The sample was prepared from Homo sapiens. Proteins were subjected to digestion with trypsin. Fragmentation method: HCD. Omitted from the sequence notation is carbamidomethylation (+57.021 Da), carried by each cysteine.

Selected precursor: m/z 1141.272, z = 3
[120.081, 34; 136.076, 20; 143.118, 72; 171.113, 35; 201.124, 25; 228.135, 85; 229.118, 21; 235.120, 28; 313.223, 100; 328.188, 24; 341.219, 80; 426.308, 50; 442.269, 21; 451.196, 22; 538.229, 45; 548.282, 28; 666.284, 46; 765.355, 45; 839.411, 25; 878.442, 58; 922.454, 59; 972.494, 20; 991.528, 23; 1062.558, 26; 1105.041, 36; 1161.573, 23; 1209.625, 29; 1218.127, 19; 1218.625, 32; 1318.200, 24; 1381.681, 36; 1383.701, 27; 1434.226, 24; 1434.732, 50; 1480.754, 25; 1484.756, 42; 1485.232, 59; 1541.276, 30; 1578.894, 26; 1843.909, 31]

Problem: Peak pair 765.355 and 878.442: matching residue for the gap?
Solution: For a gap of 113.087, the match is leucine or isoleucine (L/I), with residue mass 113.084.

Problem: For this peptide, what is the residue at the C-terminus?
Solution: It is lysine (K).

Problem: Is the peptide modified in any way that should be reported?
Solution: None to report.

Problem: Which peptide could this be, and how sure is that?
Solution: GLGILTTMTVLLHEVPHEVGDFAILVQSGCSK (99%)

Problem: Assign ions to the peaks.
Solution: [(451.20, "y4"), (538.23, "y5"), (666.28, "y6"), (765.36, "y7"), (878.44, "y8"), (991.53, "y9"), (1062.56, "y10"), (1209.63, "y11"), (1381.68, "y13"), (1480.75, "y14"), (1843.91, "y17"), (922.45, "y17++"), (1105.04, "y20++"), (1161.57, "y21++"), (1218.13, "y22++"), (1383.70, "y25++"), (1434.23, "y26++"), (1484.76, "y27++"), (1541.28, "y28++"), (171.11, "b2"), (228.14, "b3"), (341.22, "b4"), (1578.89, "b15"), (143.12, "a2"), (313.22, "a4"), (201.12, "internal TV"), (229.12, "internal EV"), (235.12, "internal PH"), (120.08, "immonium F"), (1218.63, "y22++ M+1"), (1434.73, "y26++ M+1")]